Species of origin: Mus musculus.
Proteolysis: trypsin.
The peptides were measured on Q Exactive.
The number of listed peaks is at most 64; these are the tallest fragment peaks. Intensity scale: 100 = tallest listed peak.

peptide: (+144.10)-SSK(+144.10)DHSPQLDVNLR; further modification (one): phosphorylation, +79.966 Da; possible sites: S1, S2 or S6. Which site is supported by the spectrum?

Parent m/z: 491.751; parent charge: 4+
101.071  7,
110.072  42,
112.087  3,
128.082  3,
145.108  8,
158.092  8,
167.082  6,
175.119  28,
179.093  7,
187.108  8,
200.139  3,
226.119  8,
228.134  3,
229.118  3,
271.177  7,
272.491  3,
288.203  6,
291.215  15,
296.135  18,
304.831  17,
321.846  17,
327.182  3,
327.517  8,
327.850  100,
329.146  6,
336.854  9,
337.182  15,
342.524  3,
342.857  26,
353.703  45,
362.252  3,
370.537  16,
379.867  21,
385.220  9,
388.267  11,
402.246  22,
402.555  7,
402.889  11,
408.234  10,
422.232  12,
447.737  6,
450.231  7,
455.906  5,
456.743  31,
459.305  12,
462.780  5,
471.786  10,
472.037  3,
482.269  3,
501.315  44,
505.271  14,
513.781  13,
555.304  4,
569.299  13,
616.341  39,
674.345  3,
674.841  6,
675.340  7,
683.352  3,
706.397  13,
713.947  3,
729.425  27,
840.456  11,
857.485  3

Modification at S6 explains b4²⁺ at 353.703, b5²⁺ at 422.232 and b4 at 706.397; modification at S2 does not. Compatible with b4²⁺ at 353.703, b5²⁺ at 422.232 and b4 at 706.397: S6. Not compatible: S1. Site assignment: S6 ((+144.10)-SSK(+144.10)DHS(+79.97)PQLDVNLR).

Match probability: 0.99
Fragment assignments: b4²⁺ (353.703); y4 (501.315); imm(H) (110.072); y5 (616.341); b6-H3PO4²⁺ (456.743); y1 (175.119); y6 (729.425); y3 (402.246); b7-H3PO4²⁺ (505.271); b4 (706.397); b8-H3PO4²⁺ (569.299); b5²⁺ (422.232); y7-NH3 (840.456); y3-NH3 (385.220); whole tag (145.108); y1-NH3 (158.092); internal PQ (226.119); imm(Q) (101.071); y2-NH3 (271.177); internal DVN (329.146); y2 (288.203); internal NL (228.134); imm(R-NH3) (112.087); internal NL-CO (200.139); b10-H3PO4²⁺ (683.352); y7 (857.485); internal LD (229.118)